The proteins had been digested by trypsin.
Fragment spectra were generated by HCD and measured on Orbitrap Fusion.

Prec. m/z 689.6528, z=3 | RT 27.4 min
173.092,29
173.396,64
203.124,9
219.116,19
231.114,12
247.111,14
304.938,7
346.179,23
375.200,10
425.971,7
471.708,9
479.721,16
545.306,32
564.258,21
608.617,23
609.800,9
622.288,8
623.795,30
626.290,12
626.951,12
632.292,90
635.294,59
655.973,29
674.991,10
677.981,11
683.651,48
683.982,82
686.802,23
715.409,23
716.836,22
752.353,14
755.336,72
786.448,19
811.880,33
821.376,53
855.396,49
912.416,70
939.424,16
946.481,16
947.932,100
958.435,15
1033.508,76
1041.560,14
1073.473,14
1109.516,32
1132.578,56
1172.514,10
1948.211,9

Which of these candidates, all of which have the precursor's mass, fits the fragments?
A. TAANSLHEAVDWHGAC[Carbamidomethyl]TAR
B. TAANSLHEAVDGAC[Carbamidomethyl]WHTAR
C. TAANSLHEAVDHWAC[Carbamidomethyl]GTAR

Answer: C
b and y ions matched to peaks: 15 for A, 13 for B and 19 for C.

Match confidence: 99%
Identified fragments:
564.258: y5
635.294: y6
821.376: y7
958.435: y8
479.721: y8^2+
1073.473: y9
1172.514: y10
622.288: y11^2+
686.802: y12^2+
755.336: y13^2+
811.880: y14^2+
855.396: y15^2+
912.416: y16^2+
608.617: y16^3+
947.932: y17^2+
632.292: y17^3+
655.973: y18^3+
173.092: b2
1109.516: b11
623.795: b12^2+
716.836: b13^2+
752.353: b14^2+
939.424: y17-17^2+
683.651: precursor-18^3+
683.982: precursor-17^3+